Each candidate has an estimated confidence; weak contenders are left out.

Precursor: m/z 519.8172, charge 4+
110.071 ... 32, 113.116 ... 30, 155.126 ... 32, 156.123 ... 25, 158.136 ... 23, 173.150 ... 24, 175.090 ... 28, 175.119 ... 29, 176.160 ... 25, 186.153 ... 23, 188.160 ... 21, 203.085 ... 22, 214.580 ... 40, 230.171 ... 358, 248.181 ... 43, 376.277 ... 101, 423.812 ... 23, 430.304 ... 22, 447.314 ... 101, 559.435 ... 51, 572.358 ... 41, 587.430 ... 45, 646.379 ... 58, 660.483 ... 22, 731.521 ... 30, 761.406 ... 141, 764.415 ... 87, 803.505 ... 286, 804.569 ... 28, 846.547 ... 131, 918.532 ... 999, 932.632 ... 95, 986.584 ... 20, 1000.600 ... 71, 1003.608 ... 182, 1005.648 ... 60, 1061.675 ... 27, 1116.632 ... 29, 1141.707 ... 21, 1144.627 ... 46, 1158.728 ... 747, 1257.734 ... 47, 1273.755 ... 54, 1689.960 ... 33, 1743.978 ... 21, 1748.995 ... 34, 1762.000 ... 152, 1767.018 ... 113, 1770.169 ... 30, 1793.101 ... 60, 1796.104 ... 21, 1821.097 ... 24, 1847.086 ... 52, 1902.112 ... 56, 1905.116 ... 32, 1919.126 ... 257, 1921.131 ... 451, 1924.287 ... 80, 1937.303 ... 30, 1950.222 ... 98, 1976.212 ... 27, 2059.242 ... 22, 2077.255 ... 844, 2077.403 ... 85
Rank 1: [+229.1629]-K[+229.1629]TDDPEQK[+229.1629]AK[+229.1629]
Match confidence: 99%
Modified residues: a TMT 6/10/11-plex tag on the N-terminus, a TMT 6/10/11-plex tag on K1, a TMT 6/10/11-plex tag on K8 and a TMT 6/10/11-plex tag on K10; Chemical formula: C80[13C]16H162N18[15N]4O27; Monoisotopic mass: 2075.2398 Da; Intensity explained: 44%; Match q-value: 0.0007; Organism: Homo sapiens; Precursor neutral mass: 2075.240 Da; Stretches of unproven order: T2-D3
Peaks accounted for:
b(4)	918.532
y(6)	1158.728
cleaved tag	230.171
b(3)	803.505
y(2)	447.314
y(1)	376.277
y(4)	932.632
y(7)	1273.755
a(1)	559.435
b(6)	1144.627
b(1)	587.430
a(6)	1116.632
y(3)	804.569
y(5)	1061.675
a(2)	660.483
y(6)-NH3	1141.707

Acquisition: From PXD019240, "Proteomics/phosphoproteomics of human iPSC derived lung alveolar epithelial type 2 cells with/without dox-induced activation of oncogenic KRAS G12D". This sample is of Homo sapiens origin. Sample conditions: strain: iPSC line with NKX2-1 GFP and SFTPC tdTomato reporters; material: iPSC-derived alveolar epithelial type 2 cells; genotype: doxycycline-inducible KRAS G12D in AAVS1; extract: whole proteome; tmt mix: doxycycline vs vehicle. The proteins had been digested by trypsin. MS used: Q Exactive HF-X. Fragment m/z values are singly charged equivalents where a charge could be assigned, and as recorded otherwise.